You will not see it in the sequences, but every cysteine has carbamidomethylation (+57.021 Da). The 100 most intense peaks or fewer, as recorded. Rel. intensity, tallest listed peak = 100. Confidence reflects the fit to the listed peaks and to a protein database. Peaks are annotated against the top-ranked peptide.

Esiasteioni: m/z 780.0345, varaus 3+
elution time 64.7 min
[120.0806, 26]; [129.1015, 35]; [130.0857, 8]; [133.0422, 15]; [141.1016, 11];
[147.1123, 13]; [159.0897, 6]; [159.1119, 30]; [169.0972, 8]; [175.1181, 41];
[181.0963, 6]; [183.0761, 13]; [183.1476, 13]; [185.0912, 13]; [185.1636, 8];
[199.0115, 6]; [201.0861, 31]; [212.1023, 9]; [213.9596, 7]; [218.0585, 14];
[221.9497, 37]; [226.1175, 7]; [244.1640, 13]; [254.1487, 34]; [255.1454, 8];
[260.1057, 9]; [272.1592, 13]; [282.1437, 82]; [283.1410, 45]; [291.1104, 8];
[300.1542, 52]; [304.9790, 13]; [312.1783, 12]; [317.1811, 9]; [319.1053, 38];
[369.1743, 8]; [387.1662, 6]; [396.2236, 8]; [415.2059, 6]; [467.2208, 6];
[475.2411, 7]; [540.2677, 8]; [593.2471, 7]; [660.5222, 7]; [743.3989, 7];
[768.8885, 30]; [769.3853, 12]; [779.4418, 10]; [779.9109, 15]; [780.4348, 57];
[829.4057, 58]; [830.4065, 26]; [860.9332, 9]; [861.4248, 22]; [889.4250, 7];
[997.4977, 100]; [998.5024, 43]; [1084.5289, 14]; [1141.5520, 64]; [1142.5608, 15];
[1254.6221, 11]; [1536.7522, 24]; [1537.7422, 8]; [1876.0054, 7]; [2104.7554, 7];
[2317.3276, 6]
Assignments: 175.1181: y1 +R; 312.1783: y2 +H; 475.2411: y3 +Y; 829.4057: y6 +PAW; 415.2059: y6++; 997.4977: y8 +PA; 1084.5289: y9 +S; 1141.5520: y10 +G; 1254.6221: y11 +L; 1536.7522: y15; 768.8885: y15++; 860.9332: y17++ +PS; 201.0861: b2 +[Acetyl]-AS; 300.1542: b3 +V; 183.0761: b2-H2O; 282.1437: b3-H2O; 272.1592: a3; 141.1016: int PA-CO; 169.0972: int PA; 185.0912: int PS; 212.1023: int PGG; 218.0585: int CG; 260.1057: int VC; 283.1410: int PGGA; 319.1053: int CGT; 396.2236: int PGGAL; 467.2208: int PSPGGA; 133.0422: imm C(cam); 159.0897: imm W; 769.3853: y15++ M+1; 830.4065: y6 M+1; 998.5024: y8 M+1; 1142.5608: y10 M+1
Peptide call: [Acetyl]-ASVCGTPSPGGALGSPAPAWYHR
Posterior probability: 99%
Mods: acetylation on the N-terminus; Theoretical neutral mass: 2337.0960 Da; Mass error: -6.1 ppm; Explained intensity: 65%; Taxon: Mus musculus; Observed mass: 2337.082 Da; Order not fixed by the main ion series: A1-S2, C4-T6, P7-S8, P9-A12, P16-A17, P18-W20

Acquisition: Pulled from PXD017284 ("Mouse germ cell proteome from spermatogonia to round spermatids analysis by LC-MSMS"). The sample was taken from Mus musculus. Sample conditions: material: male germ cells; fraction: fraction 5. Enzymatic digestion was performed using trypsin. The peptide ions were fragmented by HCD; the mass spectrometer was Q Exactive HF.